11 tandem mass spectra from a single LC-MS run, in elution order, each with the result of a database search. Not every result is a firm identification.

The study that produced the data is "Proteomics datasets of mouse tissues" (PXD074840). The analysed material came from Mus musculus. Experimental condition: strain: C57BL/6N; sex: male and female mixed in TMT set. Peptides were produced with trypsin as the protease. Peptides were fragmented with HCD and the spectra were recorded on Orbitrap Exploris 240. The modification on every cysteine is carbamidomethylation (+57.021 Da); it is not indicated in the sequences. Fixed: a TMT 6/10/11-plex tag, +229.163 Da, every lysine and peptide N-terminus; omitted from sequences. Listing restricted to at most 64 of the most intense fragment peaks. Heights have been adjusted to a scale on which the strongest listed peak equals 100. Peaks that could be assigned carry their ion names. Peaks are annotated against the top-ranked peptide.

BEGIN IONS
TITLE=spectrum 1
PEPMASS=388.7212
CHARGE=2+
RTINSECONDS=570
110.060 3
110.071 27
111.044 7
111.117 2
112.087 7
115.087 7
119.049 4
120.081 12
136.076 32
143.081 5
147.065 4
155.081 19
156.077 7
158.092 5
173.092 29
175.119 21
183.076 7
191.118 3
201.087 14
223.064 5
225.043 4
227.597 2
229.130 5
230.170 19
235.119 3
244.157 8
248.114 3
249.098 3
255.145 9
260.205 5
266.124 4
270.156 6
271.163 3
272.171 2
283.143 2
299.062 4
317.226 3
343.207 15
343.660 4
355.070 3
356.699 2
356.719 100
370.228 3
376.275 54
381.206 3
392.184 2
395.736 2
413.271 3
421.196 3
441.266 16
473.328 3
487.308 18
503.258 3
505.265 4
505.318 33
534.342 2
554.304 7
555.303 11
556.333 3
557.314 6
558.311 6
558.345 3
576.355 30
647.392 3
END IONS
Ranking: unidentified

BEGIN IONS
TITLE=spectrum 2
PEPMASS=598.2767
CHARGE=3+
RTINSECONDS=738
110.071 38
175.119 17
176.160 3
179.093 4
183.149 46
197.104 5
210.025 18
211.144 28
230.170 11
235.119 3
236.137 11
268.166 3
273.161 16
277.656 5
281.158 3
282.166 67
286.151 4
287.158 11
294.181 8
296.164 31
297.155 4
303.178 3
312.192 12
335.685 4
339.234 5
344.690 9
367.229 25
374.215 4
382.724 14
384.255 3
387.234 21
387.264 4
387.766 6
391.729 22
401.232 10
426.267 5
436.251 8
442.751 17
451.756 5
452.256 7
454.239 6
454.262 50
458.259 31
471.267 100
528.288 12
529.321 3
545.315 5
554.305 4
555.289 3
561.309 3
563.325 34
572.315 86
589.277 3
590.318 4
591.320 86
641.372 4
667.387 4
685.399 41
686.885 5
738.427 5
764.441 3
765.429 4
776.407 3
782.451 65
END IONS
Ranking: no peptide assigned

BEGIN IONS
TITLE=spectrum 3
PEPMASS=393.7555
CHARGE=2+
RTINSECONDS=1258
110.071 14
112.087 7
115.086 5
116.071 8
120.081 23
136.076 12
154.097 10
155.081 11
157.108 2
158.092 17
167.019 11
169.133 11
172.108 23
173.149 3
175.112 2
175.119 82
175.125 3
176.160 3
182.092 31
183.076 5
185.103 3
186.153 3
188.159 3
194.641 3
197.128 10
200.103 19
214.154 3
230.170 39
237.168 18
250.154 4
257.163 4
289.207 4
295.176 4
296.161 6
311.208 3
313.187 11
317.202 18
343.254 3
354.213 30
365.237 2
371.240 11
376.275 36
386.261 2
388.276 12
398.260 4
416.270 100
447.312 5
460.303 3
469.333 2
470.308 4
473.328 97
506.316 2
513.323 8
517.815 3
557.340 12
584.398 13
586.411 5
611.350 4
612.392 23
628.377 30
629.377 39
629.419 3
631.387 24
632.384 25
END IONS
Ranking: unidentified

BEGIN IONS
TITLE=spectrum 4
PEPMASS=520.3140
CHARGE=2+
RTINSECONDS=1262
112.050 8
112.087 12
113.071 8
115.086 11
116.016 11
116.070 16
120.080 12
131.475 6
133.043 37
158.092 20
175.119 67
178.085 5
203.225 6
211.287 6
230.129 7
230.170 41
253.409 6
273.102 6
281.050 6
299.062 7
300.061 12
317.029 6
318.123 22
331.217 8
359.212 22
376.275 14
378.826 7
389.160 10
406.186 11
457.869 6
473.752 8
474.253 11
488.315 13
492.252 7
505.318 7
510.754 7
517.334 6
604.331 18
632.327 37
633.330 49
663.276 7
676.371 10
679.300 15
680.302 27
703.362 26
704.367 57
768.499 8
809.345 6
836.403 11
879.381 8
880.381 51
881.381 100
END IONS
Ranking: not identified

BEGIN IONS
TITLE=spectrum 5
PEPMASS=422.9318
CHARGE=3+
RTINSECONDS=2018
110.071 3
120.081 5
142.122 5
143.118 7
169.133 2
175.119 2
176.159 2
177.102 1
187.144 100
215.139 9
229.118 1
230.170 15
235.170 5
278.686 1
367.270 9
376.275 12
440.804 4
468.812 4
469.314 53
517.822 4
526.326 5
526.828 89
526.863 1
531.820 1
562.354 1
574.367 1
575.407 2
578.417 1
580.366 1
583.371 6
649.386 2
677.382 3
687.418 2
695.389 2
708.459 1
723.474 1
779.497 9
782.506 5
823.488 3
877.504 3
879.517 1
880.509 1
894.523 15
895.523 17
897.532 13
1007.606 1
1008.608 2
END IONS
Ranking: unassigned

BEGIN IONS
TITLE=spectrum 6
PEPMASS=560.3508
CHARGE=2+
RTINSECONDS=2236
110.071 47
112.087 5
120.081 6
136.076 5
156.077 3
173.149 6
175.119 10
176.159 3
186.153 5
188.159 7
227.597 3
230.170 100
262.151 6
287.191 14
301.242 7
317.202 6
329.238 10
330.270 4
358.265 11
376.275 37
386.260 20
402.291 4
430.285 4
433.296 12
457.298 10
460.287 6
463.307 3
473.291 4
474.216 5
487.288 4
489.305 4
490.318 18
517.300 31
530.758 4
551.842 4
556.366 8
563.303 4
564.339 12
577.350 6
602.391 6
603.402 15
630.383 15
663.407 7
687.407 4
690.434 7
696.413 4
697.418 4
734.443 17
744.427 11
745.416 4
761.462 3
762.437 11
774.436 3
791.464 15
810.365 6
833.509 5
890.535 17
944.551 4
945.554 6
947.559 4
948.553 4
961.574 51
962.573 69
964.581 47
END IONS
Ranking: not identified

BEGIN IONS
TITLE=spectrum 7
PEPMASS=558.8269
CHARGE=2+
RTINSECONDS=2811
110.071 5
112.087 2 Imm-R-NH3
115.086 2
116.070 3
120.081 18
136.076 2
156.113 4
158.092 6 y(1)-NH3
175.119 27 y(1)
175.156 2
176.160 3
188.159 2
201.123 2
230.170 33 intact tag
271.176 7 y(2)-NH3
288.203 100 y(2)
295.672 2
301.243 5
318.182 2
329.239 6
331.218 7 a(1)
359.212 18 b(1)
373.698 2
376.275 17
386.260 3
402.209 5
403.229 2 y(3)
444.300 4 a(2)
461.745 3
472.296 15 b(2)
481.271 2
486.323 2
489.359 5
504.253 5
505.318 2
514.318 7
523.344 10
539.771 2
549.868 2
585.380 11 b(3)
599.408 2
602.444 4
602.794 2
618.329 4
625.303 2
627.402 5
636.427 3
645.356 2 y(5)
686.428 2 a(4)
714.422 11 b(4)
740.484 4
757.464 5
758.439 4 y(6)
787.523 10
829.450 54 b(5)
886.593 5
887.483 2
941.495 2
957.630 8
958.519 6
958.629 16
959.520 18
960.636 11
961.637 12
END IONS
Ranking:
* EILEDIR (leaning)

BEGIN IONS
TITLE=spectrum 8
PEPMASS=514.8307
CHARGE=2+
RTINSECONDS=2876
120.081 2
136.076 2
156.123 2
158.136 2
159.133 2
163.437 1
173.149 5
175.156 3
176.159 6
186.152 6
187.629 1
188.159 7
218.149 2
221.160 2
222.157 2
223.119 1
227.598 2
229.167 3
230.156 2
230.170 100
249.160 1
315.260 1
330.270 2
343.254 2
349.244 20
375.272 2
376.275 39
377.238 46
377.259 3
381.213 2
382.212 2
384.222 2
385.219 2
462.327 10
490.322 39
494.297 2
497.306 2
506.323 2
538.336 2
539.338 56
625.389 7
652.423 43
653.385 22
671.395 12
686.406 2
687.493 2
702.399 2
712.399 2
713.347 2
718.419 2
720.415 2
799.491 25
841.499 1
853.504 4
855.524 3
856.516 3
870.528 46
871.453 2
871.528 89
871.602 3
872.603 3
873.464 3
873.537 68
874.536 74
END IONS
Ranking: no peptide assigned

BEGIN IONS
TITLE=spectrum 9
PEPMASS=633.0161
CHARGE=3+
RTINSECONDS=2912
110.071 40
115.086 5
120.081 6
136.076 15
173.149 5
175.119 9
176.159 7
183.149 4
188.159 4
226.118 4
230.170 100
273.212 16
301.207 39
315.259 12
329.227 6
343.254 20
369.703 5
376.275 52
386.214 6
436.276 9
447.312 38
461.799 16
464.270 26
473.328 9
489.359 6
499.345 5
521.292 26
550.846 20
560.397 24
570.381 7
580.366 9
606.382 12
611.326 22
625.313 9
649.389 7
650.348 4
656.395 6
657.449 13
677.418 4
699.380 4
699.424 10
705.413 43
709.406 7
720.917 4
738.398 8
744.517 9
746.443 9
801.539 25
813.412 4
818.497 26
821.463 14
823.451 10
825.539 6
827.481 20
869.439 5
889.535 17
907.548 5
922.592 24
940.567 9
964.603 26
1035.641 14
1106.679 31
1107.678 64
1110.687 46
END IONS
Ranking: no reliable match
Seems to contain ions of: AYGLALAK, charge 2, m/z 632.91; its peaks: y(1) 376.28, y(2) 447.31, b(2) 464.27, b(3) 521.29, y(3) 560.40, b(5) 705.41, y(5) 744.52, y(6) 801.54, b(6) 818.50, b(7) 889.54, y(7) 964.60

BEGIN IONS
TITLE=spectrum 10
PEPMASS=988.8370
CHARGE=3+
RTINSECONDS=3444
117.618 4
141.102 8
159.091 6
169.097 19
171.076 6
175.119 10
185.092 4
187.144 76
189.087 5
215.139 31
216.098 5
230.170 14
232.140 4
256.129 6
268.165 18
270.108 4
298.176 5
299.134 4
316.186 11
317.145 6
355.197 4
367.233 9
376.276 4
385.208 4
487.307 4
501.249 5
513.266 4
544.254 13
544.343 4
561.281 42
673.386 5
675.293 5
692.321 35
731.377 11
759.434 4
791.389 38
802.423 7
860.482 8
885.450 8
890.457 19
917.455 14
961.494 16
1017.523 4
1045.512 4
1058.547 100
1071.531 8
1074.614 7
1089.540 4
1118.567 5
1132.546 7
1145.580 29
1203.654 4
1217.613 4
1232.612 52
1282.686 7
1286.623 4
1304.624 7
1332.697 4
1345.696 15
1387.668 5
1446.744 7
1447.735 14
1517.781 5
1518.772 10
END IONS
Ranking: not identified

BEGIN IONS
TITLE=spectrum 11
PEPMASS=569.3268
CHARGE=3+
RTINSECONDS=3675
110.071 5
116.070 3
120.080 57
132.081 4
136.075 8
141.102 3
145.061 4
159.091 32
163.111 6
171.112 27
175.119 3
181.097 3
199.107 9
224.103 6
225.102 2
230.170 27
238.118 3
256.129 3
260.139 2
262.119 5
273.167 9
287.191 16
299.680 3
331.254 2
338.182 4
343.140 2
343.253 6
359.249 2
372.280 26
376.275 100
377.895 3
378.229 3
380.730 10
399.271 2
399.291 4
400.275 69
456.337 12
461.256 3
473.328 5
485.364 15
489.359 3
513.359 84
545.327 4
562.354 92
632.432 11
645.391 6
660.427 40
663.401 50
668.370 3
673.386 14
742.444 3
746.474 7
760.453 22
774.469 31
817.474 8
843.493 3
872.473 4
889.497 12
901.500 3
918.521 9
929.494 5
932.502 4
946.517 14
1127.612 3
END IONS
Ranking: no reliable match